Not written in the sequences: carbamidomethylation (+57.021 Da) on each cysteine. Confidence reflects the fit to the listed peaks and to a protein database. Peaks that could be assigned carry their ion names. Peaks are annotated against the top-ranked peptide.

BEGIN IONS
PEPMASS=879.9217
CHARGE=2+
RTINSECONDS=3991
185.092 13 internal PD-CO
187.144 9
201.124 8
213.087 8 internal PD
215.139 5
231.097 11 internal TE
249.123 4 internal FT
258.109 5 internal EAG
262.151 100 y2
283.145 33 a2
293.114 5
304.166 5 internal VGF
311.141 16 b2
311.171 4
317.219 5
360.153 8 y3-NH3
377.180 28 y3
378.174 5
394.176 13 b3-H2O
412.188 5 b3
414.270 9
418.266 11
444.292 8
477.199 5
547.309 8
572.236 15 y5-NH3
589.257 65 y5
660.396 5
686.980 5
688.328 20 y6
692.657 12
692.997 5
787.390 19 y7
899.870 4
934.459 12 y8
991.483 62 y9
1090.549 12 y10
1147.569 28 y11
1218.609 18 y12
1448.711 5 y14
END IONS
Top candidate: YFTEAGVGFVVPDDSR
Certainty: 99%
Modified residues: none
Elemental formula: C80H115N19O26
Calculated monoisotopic mass: 1757.8261 Da
Precursor error: +1.6 ppm
Intensity explained: 82%
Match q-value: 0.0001
Observed mass: 1757.829 Da
Stretches of unproven order: Y1-F2, P12-D13, S15-R16

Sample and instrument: Sample details: organism: Escherichia coli prey with Bdellovibrio bacteriovorus predator; strain: B. bacteriovorus HD100 Δbd0875 on E. coli S17-1; material: empty bdelloplasts enriched by Percoll gradient; genotype: predator deletion of bd0875 (MIDAS adhesin). For digestion, trypsin was used. These are HCD spectra acquired on Q Exactive.